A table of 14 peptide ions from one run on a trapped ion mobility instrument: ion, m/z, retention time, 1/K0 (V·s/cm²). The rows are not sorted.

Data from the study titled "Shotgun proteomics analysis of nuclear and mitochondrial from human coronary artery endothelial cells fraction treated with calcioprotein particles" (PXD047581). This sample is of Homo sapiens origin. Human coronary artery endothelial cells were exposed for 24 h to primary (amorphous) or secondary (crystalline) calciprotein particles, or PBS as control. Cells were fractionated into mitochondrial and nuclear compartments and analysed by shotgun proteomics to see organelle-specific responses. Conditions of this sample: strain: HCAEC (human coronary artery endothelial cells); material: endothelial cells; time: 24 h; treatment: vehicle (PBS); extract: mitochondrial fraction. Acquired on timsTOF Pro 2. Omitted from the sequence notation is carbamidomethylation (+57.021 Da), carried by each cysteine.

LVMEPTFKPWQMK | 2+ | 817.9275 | 36.3 min | 1.088
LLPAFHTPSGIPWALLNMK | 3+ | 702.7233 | 51.0 min | 0.912
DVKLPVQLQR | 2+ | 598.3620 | 27.0 min | 0.908
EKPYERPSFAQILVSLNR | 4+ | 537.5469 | 39.1 min | 0.842
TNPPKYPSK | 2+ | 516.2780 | 7.8 min | 0.841
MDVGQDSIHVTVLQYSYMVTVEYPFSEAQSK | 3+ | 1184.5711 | 50.8 min | 1.124
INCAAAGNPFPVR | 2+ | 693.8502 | 23.8 min | 0.969
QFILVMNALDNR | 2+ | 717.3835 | 43.6 min | 1.006
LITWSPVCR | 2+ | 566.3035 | 29.5 min | 0.873
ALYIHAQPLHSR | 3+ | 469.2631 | 14.1 min | 0.795
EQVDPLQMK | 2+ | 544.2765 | 21.4 min | 0.875
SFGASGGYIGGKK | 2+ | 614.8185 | 11.6 min | 0.951
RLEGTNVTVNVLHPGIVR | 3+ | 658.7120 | 28.3 min | 0.953
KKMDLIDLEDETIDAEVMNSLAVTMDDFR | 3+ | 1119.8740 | 53.0 min | 1.114